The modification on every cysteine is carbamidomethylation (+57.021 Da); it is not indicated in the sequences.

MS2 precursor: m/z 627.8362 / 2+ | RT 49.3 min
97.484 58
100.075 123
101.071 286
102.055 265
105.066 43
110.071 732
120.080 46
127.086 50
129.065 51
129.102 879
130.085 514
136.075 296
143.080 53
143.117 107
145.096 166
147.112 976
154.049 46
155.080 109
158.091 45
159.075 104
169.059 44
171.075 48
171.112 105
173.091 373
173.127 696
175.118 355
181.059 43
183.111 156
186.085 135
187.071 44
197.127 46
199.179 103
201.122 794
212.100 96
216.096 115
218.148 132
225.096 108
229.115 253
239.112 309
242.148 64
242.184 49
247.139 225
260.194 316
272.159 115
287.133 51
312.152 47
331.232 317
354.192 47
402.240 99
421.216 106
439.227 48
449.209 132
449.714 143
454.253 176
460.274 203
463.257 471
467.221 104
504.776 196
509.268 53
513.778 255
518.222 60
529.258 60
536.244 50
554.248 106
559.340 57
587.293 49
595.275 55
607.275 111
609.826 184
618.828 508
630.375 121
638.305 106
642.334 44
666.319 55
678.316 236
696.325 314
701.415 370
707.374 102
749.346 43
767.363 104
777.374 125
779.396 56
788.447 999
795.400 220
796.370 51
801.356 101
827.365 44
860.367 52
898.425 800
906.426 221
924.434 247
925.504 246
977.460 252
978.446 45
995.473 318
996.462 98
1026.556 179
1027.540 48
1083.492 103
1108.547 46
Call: EVTHSAAVEALK
Confidence: 0.99
Could also be: -
Modified residues: none
Formula: C54H91N15O19
Monoisotopic mass: 1253.6616 Da
Precursor error: -3.0 ppm
Share of listed intensity explained: 64%
Backbone bonds with an ion: 10 of 11
Ion assignments:
a1 102.055
H immonium 110.071
y1-H2O 129.102
y1-NH3 130.085
internal AA 143.080
internal AV-CO 143.117
y1 147.112
internal SA 159.075
internal AV 171.112
a2 201.122
internal HS 225.096
b2 229.115
internal TH 239.112
internal AAV 242.148
y2-H2O 242.184
y2 260.194
b3-H2O 312.152
y3 331.232
a4 439.227
b4-H2O 449.209
y9-H2O^2+ 454.253
y4 460.274
y9^2+ 463.257
b4 467.221
y10-H2O^2+ 504.776
y10^2+ 513.778
b5-H2O 536.244
b5 554.248
y5 559.340
b6-H2O 607.275
p-H2O^2+ 618.828
y6 630.375
b7-H2O 678.316
b7 696.325
y7 701.415
b8-H2O 777.374
y8 788.447
b8 795.400
b9-H2O 906.426
b9 924.434
y9 925.504
b10-H2O 977.460
b10 995.473
y10 1026.556
b11 1108.547

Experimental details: Taxon: Mus musculus. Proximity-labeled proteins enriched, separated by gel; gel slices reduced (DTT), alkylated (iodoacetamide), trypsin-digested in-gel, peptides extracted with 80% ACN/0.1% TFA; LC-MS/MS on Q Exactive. Recorded for this sample: treatment: proximity labeling with Lamp1 bait. The peptides result from digestion with trypsin. Instrument: Q Exactive, HCD.